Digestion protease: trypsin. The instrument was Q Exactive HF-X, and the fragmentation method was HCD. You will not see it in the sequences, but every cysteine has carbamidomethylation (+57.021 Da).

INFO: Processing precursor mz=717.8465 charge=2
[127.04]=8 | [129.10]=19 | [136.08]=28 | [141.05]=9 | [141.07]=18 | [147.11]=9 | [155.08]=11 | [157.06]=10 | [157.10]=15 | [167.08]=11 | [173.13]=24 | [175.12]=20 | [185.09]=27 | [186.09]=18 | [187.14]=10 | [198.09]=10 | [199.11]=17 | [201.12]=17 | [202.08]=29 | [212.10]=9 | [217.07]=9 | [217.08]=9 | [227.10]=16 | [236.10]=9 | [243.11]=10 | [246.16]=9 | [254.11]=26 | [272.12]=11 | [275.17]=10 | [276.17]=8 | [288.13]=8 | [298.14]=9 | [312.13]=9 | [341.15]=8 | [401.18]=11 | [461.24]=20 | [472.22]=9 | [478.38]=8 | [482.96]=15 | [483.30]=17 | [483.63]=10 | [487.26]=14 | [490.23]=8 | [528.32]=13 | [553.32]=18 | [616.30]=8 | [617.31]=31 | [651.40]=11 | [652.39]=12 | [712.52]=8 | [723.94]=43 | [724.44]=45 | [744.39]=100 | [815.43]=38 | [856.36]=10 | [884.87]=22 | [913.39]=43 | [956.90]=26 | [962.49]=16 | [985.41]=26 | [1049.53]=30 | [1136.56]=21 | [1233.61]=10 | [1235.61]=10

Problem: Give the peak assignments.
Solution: [(147.11, "y1+ +K"), (275.17, "y3+ +GA"), (461.24, "y5+ +GE"), (744.39, "y8+ +PSV"), (815.43, "y9+ +A"), (962.49, "y10+ +F"), (1049.53, "y11+ +S"), (1136.56, "y12+ +S"), (1233.61, "y13+ +P"), (617.31, "y13++"), (202.08, "b2+ +SN"), (129.10, "y1-H2O+"), (201.12, "y2-NH3+"), (254.11, "internal PSS-H2O"), (272.12, "internal PSS"), (490.23, "internal PSSFA")]

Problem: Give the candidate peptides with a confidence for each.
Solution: SNPSSFAPSVGEGAK
Est. probability: 0.99
Could also be: n/a

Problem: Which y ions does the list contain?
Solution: y1, y3, y5, y8, y9, y10, y11, y12 and y13.

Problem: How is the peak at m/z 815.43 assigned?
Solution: m/z 815.43: y9+, the last 9 residues (APSVGEGAK), charge 1+.